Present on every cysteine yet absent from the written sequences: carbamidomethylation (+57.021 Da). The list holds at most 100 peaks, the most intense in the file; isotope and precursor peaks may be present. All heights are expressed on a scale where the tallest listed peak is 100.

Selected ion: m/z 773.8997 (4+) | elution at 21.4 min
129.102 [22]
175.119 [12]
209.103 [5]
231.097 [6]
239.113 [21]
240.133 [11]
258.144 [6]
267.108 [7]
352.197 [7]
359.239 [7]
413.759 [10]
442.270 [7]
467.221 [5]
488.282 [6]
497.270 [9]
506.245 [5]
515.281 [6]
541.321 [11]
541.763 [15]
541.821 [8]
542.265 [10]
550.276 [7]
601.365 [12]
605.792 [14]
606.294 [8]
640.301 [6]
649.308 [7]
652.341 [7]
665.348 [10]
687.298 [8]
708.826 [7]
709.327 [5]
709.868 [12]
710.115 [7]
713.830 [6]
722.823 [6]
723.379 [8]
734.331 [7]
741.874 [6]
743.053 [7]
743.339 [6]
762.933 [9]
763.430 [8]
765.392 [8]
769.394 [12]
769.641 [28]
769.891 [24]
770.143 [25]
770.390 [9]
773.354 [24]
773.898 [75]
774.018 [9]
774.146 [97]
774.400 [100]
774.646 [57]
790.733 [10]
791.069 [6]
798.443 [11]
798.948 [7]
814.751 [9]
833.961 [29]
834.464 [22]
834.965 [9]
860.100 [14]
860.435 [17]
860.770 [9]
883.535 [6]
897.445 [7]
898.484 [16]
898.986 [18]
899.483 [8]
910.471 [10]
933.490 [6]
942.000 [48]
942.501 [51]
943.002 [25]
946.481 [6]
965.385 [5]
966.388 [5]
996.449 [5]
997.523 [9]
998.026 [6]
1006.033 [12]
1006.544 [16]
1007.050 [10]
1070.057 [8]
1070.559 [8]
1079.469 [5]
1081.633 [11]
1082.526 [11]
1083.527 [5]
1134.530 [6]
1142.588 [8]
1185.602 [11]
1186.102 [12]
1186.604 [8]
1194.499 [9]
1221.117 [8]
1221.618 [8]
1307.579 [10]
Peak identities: 175.119 y1 +R, 359.239 y3 +AL, 488.282 y4 +E, 601.365 y5 +L, 413.759 y7^2 +PK, 883.535 y8 +G, 442.270 y8^2, 1081.633 y10 +PT, 541.321 y10^2, 762.933 y14^2, 798.443 y15^2 +A, 833.961 y16^2 +A, 898.484 y17^2 +E, 942.000 y18^2 +S, 1006.033 y19^2 +Q, 1070.057 y21^2 +GA, 1185.602 y24^2 +SGS, 790.733 y24^3, 1221.117 y25^2 +A, 860.100 y26^3 +H, 741.874 y29^4 +EKE, 258.144 b2 +KE, 515.281 b4 +KE, 652.341 b5 +H, 723.379 b6 +A, 506.245 b10^2, 1082.526 b11 +A, 541.763 b11^2, 605.792 b12^2 +Q, 649.308 b13^2 +S, 713.830 b14^2 +E, 933.490 y18-17^2, 997.523 y19-17^2, 240.133 b2-18, 497.270 b4-18, 640.301 b13-18^2, 769.394 p-18^4, 769.641 p-17^4, 773.898 p^4, 209.103 internal-HA, 231.097 internal-TE, 239.113 internal-EH-28, 267.108 internal-EH, 541.821 y10^2+i, 542.265 b11^2+i, 606.294 b12^2+i, 763.430 y14^2+i, 769.891 p-17^4+i, 770.143 p-17^4+2i, 770.390 p-17^4+3i, 774.146 p^4+i, 774.400 p^4+2i, 774.646 p^4+3i, 791.069 y24^3+i, 798.948 y15^2+i, 834.464 y16^2+i, 834.965 y16^2+2i, 860.435 y26^3+i, 860.770 y26^3+2i, 898.986 y17^2+i, 899.483 y17^2+2i, 942.501 y18^2+i, 943.002 y18^2+2i, 998.026 y19-17^2+i, 1070.559 y21^2+i, 1083.527 b11+i, 1186.102 y24^2+i, 1186.604 y24^2+2i, 1221.618 y25^2+i
Proposed peptides:
- KEKEHASGSGAQSEAAGRTEPTGPKLEALR, very strong
Elemental formula: C128H214N42O47 | Theoretical neutral mass: 3091.5647 Da | Cleavages seen: 20 of 29 | From protein: Nuclear mitotic apparatus protein 1 (NUMA1, Q14980) | Residues: 1097-1126 | Taxon: Homo sapiens | Order not fixed by the main ion series: K3-E4, S7-S9, G17-E20, P21-T22, P24-K25, A28-L29

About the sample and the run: Organism: Homo sapiens. For digestion, trypsin was used. Acquired with HCD fragmentation.